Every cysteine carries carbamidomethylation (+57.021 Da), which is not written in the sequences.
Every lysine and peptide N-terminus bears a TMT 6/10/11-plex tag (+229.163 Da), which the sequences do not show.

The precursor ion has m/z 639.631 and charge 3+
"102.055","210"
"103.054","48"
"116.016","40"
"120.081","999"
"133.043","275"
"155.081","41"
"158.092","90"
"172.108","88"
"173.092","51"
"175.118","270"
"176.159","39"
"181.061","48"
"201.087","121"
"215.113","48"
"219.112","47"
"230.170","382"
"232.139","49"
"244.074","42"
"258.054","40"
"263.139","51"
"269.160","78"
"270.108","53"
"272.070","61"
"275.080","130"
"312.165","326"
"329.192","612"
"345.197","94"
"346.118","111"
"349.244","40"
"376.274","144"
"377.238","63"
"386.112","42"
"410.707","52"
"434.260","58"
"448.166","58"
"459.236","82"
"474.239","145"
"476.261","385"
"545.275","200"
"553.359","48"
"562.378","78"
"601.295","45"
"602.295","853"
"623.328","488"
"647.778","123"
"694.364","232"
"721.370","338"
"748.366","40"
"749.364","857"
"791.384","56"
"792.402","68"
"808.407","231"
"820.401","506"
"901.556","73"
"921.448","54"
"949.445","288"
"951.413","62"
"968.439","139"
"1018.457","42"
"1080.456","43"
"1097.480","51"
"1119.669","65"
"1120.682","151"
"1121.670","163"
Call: DEAGFAECNAFFPGR
Confidence: secure
Other possibilities: n/a
Chemical formula: C82[13C]4H122N21[15N]O26S | Theoretical neutral mass: 1915.8726 Da | Explained intensity: 83% | Bonds covered: 14 of 14 | Protein: Endonuclease domain containing 1 (ENDOD1, A0A8V0Y2I3) | Residues: 30-44 | Species: Gallus gallus | Neutral mass: 1915.871 Da | Order taken from the database: none
Peak identities: {"imm. E": 102.055, "imm. F": 120.081, "imm. C(cam)": 133.043, "int PG": 155.081, "y1-NH3": 158.092, "int EA-CO": 173.092, "y1": 175.118, "int EA": 201.087, "y2-NH3": 215.113, "int FA": 219.112, "tag ion": 230.170, "y2": 232.139, "int CN": 275.080, "y5²⁺": 312.165, "y3": 329.192, "b1": 345.197, "int CNA": 346.118, "y4-NH3": 459.236, "b2": 474.239, "y4": 476.261, "b3": 545.275, "b4": 602.295, "y5": 623.328, "y6": 694.364, "a5": 721.370, "b5": 749.364, "y7-NH3": 791.384, "a6": 792.402, "y7": 808.407, "b6": 820.401, "a7": 921.448, "b7": 949.445, "y8-NH3": 951.413, "y8": 968.439, "y9-NH3": 1080.456, "y9": 1097.480}

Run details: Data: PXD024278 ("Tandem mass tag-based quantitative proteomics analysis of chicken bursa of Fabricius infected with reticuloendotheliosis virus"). The material is from Gallus gallus. Conditions of this sample: strain: specific-pathogen-free chicken; material: bursa of Fabricius; fraction: 5. Protease used: trypsin. Instrument: Q Exactive Plus, HCD.